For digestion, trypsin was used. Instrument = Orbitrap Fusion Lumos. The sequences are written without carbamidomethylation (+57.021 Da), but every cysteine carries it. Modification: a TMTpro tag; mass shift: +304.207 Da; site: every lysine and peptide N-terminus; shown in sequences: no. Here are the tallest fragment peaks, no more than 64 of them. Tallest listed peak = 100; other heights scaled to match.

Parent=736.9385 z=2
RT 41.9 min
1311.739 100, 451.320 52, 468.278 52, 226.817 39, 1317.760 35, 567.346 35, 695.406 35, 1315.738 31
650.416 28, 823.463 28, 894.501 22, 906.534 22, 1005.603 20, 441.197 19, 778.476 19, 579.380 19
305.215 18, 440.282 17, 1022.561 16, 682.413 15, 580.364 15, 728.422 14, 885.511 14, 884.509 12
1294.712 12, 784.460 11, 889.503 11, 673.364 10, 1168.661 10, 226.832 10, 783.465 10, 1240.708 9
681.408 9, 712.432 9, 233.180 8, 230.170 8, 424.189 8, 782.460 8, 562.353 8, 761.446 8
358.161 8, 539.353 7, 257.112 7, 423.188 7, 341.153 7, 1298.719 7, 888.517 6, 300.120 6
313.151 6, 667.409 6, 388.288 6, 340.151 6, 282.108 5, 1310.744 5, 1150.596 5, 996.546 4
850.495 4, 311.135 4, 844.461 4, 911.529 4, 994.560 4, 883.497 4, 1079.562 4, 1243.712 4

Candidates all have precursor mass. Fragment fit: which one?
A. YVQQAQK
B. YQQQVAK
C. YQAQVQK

A fits best. Matched b and y ions by option: 12 for A, 4 for B and 6 for C.

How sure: 0.99
Ion assignments: intact tag at 305.215, a1 at 440.282, y1 at 451.320, b1 at 468.278, a2 at 539.353, y2-NH3 at 562.353, b2 at 567.346, y2 at 579.380, y3 at 650.416, a3 at 667.409, b3 at 695.406, parent-NH3 2+ at 728.422, y4-NH3 at 761.446, y4 at 778.476, b4 at 823.463, y5-NH3 at 889.503, b5 at 894.501, y5 at 906.534, a6 at 994.560, y6 at 1005.603, b6 at 1022.561